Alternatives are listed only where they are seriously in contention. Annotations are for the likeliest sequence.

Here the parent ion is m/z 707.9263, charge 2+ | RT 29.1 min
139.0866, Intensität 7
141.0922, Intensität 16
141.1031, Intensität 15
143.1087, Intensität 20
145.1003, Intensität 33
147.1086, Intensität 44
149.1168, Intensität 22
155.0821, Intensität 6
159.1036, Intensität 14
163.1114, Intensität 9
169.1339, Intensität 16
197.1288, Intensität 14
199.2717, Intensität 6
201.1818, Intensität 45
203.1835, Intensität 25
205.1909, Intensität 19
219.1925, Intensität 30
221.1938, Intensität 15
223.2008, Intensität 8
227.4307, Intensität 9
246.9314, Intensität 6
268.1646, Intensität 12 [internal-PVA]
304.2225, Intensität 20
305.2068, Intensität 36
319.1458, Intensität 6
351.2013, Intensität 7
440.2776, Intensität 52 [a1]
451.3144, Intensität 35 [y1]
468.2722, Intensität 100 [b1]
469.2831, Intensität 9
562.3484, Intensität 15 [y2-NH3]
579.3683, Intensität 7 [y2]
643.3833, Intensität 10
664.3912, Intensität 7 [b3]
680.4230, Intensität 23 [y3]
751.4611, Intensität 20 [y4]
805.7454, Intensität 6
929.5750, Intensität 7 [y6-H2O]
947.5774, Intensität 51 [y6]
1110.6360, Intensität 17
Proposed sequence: [+304.2054]-YPVATQK[+304.2054]
Posterior probability: 95%
Modified residues: an iTRAQ 8-plex tag on the N-terminus and an iTRAQ 8-plex tag on K7 | Chemical formula: C51[13C]14H107N15[15N]2O17 | Monoisotopic mass: 1413.8441 Da | Mass error: -4.3 ppm | Share of listed intensity explained: 40% | Bonds covered: 5 of 6 | Residues the ladder does not order: P2-V3

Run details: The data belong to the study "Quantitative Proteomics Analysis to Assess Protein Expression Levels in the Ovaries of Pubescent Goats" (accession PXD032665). This sample is of Capra hircus origin. The sample: strain: Anhui white goat; material: ovary; itraq mix: prepubertal and pubertal ovaries. Enzyme used for proteolysis: trypsin. Data acquired on Q Exactive HF.